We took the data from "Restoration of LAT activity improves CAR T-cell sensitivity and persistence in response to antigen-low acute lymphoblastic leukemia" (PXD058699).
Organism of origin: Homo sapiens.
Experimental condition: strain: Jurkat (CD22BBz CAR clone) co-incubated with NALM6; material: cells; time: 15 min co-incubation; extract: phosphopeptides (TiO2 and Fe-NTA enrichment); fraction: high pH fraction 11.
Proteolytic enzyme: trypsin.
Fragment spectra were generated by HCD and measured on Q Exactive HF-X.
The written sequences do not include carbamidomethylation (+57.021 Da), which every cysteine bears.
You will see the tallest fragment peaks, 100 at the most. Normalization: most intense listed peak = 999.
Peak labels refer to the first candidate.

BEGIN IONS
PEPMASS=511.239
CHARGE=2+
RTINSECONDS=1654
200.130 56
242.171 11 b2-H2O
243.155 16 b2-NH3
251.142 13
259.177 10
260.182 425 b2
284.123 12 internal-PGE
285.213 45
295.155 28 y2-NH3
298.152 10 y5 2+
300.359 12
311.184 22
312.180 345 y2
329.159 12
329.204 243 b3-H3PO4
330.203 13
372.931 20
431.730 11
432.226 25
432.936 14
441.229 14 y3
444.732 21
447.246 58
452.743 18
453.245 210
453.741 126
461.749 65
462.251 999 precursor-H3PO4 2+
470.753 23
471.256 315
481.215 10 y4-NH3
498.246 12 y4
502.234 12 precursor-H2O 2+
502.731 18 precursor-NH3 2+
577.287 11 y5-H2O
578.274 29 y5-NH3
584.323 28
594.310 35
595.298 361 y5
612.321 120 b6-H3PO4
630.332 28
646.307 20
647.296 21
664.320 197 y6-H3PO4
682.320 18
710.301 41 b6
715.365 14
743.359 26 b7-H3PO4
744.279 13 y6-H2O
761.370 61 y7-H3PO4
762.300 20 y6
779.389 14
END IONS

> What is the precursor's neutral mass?
That works out to 1020.463 Da: (m/z − 1.00728) × 2.

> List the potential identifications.
R[Label:13C(6)]PS[Phospho]PGEMR[Label:13C(6)]
Confidence: 0.99

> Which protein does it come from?
Phostensin (PPP1R18, Q6NYC8), residues 123 to 130.

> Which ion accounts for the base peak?
The ion precursor-H3PO4 2+ gives the peak at m/z 462.251; it corresponds to the whole peptide after loss of phosphoric acid.